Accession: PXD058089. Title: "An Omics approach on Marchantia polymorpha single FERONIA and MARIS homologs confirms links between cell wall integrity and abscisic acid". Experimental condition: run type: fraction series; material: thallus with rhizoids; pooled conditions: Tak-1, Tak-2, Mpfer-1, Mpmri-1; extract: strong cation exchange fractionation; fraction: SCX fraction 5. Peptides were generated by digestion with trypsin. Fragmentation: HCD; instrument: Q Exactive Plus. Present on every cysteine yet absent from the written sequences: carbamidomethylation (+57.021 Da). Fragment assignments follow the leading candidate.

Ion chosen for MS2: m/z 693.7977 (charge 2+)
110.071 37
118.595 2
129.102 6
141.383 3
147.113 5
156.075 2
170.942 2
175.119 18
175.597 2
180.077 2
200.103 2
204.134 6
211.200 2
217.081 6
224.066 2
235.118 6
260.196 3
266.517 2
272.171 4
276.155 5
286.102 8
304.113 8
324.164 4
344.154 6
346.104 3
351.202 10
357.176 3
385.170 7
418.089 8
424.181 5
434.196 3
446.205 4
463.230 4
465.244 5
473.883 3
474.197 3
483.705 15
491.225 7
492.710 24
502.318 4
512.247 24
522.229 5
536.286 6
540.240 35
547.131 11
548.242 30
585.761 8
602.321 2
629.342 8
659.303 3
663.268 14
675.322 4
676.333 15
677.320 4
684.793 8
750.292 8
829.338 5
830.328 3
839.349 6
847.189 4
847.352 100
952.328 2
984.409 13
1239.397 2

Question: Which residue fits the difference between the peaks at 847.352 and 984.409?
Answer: Spacing 137.057 -> histidine (H), residue mass 137.059.

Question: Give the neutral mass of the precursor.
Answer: A neutral mass of 1385.581 Da follows from (m/z − 1.00728) × 2.

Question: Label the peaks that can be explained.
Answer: 110.071: imm(H) | 175.119: y1 | 217.081: b2 | 235.118: internal HP | 286.102: b3-H2O | 304.113: b3 | 324.164: internal SVH | 385.170: b4-H2O | 424.181: y9^2 | 434.196: y4 | 474.197: y5-NH3 | 483.705: y10-H2O^2 | 491.225: y5 | 492.710: y10^2 | 512.247: a5 | 522.229: b5-H2O | 540.240: b5 | 548.242: y6 | 585.761: y12^2 | 663.268: y7 | 684.793: precursor-H2O^2 | 750.292: y8 | 829.338: y9-H2O | 830.328: y9-NH3 | 839.349: b8 | 847.352: y9 | 984.409: y10

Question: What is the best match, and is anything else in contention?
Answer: SESVHPSN[Deamidated]GGGSDR (secure)